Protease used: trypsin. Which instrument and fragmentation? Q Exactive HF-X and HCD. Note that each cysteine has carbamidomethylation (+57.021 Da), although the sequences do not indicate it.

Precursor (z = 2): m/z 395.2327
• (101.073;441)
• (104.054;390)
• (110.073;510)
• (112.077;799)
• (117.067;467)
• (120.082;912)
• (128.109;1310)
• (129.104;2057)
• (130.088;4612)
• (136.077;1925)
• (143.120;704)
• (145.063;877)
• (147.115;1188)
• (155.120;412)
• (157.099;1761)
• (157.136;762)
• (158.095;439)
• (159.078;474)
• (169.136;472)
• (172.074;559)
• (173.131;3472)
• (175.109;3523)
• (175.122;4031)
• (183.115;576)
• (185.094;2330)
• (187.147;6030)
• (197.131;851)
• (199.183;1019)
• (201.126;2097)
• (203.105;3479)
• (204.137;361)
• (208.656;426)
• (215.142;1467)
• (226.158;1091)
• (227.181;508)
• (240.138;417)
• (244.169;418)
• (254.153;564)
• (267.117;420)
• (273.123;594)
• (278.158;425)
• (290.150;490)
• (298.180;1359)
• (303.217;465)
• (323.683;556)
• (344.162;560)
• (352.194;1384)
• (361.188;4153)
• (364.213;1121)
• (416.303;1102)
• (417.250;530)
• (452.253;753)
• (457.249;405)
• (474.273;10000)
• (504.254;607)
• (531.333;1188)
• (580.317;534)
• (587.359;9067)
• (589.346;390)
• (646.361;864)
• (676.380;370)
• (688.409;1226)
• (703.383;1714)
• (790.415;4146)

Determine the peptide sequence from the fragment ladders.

Precursor m/z 395.2327 at 2+ works out to 788.451 Da neutral mass.

y series, C-terminal residue first, counted from water plus a proton (19.018):
y1 175.122: +156.104 = R
y2 290.150: +115.028 = D
y3 361.188: +71.038 = A
y4 474.273: +113.085 = L/I
y5 587.359: +113.086 = L/I
y6 688.409: +101.050 = T
Mass difference, last y ion to MH+: 101.05 = T

The matching peptide is TTILADR; 788.439 Da is its calculated mass. The ladders do not distinguish L from I.

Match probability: 99%
Peaks accounted for:
  158.095 y1-NH3
  175.109 a2
  175.122 y1
  185.094 b2-H2O
  187.147 internal TI-CO
  197.131 internal TI-H2O
  203.105 b2
  215.142 internal TI
  273.123 y2-NH3
  290.150 y2
  298.180 b3-H2O
  344.162 y3-NH3
  361.188 y3
  457.249 y4-NH3
  474.273 y4
  587.359 y5
  688.409 y6